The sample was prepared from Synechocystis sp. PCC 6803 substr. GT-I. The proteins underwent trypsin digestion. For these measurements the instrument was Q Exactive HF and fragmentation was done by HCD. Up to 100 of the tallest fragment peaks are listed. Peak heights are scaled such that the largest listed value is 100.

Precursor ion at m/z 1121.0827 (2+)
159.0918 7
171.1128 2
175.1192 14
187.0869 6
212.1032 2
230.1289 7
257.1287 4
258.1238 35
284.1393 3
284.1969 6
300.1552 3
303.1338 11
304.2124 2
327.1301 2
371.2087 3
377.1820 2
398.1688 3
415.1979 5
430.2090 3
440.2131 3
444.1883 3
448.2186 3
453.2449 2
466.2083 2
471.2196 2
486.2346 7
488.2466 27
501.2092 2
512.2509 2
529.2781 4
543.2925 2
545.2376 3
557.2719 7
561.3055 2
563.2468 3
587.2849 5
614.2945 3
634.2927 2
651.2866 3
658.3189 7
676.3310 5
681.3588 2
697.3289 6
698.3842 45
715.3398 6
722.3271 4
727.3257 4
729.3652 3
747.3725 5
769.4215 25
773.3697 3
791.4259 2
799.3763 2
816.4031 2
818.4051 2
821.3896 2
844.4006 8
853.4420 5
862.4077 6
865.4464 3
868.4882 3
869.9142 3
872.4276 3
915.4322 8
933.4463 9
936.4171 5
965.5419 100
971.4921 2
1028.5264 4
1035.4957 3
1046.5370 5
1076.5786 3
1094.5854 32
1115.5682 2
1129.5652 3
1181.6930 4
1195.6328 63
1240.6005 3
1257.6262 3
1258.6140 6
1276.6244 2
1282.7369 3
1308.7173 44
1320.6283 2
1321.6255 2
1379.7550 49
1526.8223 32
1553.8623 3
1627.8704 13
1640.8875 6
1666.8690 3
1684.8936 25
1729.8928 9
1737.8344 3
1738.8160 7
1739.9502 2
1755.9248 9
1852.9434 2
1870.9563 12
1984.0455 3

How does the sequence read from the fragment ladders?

The precursor has m/z 1121.0827 and charge 2+, which gives a neutral mass of 2240.151 Da.

Starting from water plus a proton (19.018), the y series reads from the C-terminus:
y1 175.1192: +156.1014 = R
y ion 488.2466: +313.1274 = an unresolved gap
y ion 698.3842: +210.1376 = perhaps L/I + P (order unknown)
y ion 769.4215: +71.0373 = A
y ion 868.4882: +99.0667 = V
y ion 965.5419: +97.0537 = P
y ion 1094.5854: +129.0435 = E
y ion 1195.6328: +101.0474 = T
y ion 1308.7173: +113.0845 = L/I
y ion 1379.7550: +71.0377 = A
y ion 1526.8223: +147.0673 = F
y ion 1627.8704: +101.0481 = T
y ion 1684.8936: +57.0232 = G
y ion 1755.9248: +71.0312 = A
y ion 1870.9563: +115.0315 = D
y ion 1984.0455: +113.0892 = L/I
Going from the last y ion to the whole peptide (MH+): 257.11 = perhaps A + W, or E + Q (order unknown)

In the b series, reading runs from the N-terminus and begins at a proton (1.007):
b2 258.1238: +257.1165 = perhaps A + W, or E + Q (order unknown)
b3 371.2087: +113.0849 = L/I
b4 486.2346: +115.0259 = D
b5 557.2719: +71.0373 = A
b6 614.2945: +57.0226 = G
b7 715.3398: +101.0453 = T
b8 862.4077: +147.0679 = F
b9 933.4463: +71.0386 = A
b10 1046.5370: +113.0907 = L/I
b12 1276.6244: +230.0874 = perhaps E + T (order unknown)

Together the steps give <257.1165>LDAGTFALTEPVA<210.1376><313.1274>R, with each open stretch written as its mass. L stands for leucine or isoleucine, which have the same mass.

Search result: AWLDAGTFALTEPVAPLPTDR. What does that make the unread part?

- AW: calculated 257.116, observed 257.1165
- PL: calculated 210.137, observed 210.1376
- PTD: calculated 313.127, observed 313.1274
Peptide mass: 2240.148 Da (calculated).

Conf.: 0.99
Fragment assignments:
965.54 → y9
1195.63 → y11
1379.76 → y13
698.38 → y6
1308.72 → y12
258.12 → b2
1526.82 → y14
1094.59 → y10
488.25 → y4
769.42 → y7
1684.89 → y16
175.12 → y1
1627.87 → y15
1870.96 → y18
1755.92 → y17
933.45 → b9
844.40 → b8-H2O
915.43 → b9-H2O
486.23 → b4
230.13 → a2
159.09 → imm(W)
557.27 → b5
697.33 → b7-H2O
715.34 → b7
862.41 → b8
1258.61 → b12-H2O
1046.54 → b10
415.20 → WLD internal
529.28 → a5
1028.53 → b10-H2O
1129.57 → b11-H2O
1076.58 → y10-H2O
614.29 → b6
868.49 → y8
1984.05 → y19
371.21 → b3
300.16 → LDA internal
1666.87 → y16-H2O
377.18 → AGTF internal
471.22 → y4-NH3
171.11 → VA internal
1276.62 → b12
1852.94 → y18-H2O
681.36 → y6-NH3